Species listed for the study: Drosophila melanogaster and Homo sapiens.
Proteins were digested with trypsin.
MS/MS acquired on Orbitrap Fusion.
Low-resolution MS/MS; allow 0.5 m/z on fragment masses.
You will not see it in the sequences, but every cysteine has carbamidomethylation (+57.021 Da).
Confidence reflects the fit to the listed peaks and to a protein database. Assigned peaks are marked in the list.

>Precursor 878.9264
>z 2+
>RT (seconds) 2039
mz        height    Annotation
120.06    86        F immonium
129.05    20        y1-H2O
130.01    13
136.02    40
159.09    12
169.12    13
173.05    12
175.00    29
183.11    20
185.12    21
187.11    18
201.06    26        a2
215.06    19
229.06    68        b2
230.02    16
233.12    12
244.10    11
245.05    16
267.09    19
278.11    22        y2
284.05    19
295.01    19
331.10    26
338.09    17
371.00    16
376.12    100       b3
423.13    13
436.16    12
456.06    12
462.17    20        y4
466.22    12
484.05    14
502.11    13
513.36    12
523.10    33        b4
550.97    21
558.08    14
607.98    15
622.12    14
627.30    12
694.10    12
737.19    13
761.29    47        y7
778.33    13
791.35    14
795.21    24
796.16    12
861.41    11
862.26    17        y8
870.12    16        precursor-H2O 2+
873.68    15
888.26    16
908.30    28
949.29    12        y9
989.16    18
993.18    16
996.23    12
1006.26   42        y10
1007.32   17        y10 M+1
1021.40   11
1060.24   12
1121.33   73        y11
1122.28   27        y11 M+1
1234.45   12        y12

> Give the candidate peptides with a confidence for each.
DLFFIDGSTPSDAIMK
Reliability: 99%